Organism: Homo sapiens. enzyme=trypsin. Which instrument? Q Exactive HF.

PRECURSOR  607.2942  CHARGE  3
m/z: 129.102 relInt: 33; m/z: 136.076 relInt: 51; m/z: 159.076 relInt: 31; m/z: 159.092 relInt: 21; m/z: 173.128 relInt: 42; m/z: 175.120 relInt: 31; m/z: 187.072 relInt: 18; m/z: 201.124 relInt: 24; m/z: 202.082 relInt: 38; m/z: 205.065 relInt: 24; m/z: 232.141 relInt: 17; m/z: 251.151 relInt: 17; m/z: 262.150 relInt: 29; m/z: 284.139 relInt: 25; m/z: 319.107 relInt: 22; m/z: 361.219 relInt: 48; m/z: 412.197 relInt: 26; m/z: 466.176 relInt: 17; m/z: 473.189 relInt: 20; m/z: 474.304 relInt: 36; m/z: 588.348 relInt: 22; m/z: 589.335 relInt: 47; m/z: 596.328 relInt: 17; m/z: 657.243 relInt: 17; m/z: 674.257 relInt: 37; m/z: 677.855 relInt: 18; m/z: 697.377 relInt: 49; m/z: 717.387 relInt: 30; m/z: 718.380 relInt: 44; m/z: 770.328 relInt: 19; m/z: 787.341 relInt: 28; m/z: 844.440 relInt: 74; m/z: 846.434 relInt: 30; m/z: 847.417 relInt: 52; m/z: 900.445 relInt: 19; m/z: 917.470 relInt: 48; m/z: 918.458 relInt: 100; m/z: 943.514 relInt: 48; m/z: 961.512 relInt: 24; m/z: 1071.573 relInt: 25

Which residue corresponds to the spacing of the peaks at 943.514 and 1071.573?
Gap: 128.059 | Match: glutamine (Q) | Residue mass: 128.059

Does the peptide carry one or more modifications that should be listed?
Yes, as follows: oxidation on M1.

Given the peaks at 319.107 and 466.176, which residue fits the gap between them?
Spacing 147.069 -> phenylalanine (F), residue mass 147.068.

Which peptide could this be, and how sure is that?
1. M[+15.9949]GNFPWQVFTNIHGR, 0.99

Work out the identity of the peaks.
y1 = 175.12 | y2 = 232.14 | y5 = 596.33 | y6 = 697.38 | y7 = 844.44 | y8 = 943.51 | y9 = 1071.57 | y11 2+ = 677.86 | b2 = 205.07 | b3 = 319.11 | b4 = 466.18 | int PWQ = 412.20 | immonium W = 159.09

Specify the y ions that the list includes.
y1, y2, y5, y6, y7, y8, y9 and y11.

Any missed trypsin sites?
None were missed.

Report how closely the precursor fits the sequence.
Theoretical m/z 607.2947; mass error -0.9 ppm.

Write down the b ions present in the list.
b2, b3 and b4.